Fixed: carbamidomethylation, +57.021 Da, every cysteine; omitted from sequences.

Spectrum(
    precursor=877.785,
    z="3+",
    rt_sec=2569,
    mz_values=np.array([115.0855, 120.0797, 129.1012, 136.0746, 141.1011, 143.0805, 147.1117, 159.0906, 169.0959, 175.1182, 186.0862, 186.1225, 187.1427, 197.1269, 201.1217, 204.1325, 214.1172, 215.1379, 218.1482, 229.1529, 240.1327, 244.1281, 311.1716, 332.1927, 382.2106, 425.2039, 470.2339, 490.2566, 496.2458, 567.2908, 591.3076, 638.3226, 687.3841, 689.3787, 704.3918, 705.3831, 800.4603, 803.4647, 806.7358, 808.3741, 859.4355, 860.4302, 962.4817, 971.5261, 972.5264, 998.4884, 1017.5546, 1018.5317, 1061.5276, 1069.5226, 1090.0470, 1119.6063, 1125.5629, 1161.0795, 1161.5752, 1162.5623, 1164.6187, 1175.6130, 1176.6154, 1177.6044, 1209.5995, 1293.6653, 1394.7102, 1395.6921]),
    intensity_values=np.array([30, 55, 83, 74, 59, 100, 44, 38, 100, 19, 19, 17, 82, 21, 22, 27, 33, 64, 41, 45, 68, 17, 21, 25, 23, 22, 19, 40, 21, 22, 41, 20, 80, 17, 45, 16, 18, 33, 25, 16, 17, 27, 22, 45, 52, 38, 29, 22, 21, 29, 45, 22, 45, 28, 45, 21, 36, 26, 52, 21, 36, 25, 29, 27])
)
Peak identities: y1+ +K at 147.1117, y2+ +G at 204.1325, y4+ +GA at 332.1927, y6+ +SA at 490.2566, y7+ +T at 591.3076, y8+ +L at 704.3918, y9+ +V at 803.4647, y11+ +DV at 1017.5546, y12+ +F at 1164.6187, y13+ +E at 1293.6653, y14+ +T at 1394.7102, y22++ at 1061.5276, y23++ +G at 1090.0470, y24++ +A at 1125.5629, y25++ +A at 1161.0795, y26++ +P at 1209.5995, y26+++ at 806.7358, b2+ +AA at 143.0805, b3+ +A at 214.1172, b4+ +P at 311.1716, b5+ +A at 382.2106, b8+ +AGG at 567.2908, b9+ +A at 638.3226, y1-H2O+ at 129.1012, b13-H2O+ at 962.4817, a2+ at 115.0855, a3+ at 186.1225, internal AGG at 186.0862, internal AAP at 240.1327, immonium F at 120.0797, y25++ iso1 at 1161.5752
Best match: AAAPAAGGAAAAEEKTEFDVVLTSAGAGK, 99%
Modifications: none | Elemental formula: C113H183N31O41 | Calculated mass: 2630.3188 Da | Bonds covered: 19 of 28 | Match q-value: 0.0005 | Specificity: one end was not made by the enzyme | Order taken from the database: A10-K15, D19-V20, S24-A25, G26-A27

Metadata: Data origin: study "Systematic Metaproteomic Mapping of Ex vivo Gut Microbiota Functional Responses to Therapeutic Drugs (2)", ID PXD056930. Experimental condition: organism: human gut metagenome; material: feces (ex vivo cultured gut microbiota). For digestion, trypsin was used. The fragmentation method was HCD, and the measurements were made on Orbitrap Exploris 480.